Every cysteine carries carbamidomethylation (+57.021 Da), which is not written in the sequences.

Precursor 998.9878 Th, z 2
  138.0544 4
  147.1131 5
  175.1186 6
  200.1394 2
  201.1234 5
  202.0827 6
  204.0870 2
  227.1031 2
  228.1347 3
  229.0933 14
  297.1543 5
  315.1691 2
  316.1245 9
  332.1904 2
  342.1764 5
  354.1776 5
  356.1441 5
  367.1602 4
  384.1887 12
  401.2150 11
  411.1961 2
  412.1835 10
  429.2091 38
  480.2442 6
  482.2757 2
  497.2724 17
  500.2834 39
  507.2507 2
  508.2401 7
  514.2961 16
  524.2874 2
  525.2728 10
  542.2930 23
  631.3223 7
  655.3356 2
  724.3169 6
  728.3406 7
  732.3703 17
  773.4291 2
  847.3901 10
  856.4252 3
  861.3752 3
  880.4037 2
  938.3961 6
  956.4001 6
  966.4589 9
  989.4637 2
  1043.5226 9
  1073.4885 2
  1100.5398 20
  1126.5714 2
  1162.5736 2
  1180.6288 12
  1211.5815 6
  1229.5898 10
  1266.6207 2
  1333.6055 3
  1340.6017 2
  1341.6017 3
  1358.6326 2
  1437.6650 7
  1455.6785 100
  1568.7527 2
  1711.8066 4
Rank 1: LSNNIPEEGPVDTMPAGQK
ID confidence: near certain
Elemental formula: C84H137N23O31S; Error: +1.9 ppm; Share of listed intensity explained: 77%; Protein's organism: Dreissena polymorpha; Order not shown by the fragments: L1-S2, P10-V11, P15-A16, G17-Q18
Labelled peaks: 147.11 y1; 200.14 int NI-CO; 201.12 b2; 202.08 int SN; 227.10 int PE; 228.13 int NI; 229.09 int NN; 297.15 b3-H2O; 315.17 b3; 316.12 int SNN; 332.19 y3; 342.18 int NNI; 354.18 int PAGQ; 356.14 int PEE; 401.22 a4; 411.20 b4-H2O; 412.18 b4-NH3; 429.21 b4; 500.28 y5; 514.30 a5; 524.29 b5-H2O; 525.27 b5-NH3; 542.29 b5; 631.32 y6; 728.34 y14++; 732.37 y7; 847.39 y8; 880.40 b8-NH3; 1043.52 y10; 1100.54 y11; 1211.58 y12-H2O; 1229.59 y12; 1340.60 y13-H2O; 1341.60 y13-NH3; 1358.63 y13; 1437.67 y14-H2O; 1455.68 y14; 1568.75 y15

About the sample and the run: The biological material was derived from Dreissena polymorpha. Proteins were digested with trypsin. The mass spectrometer was Q Exactive.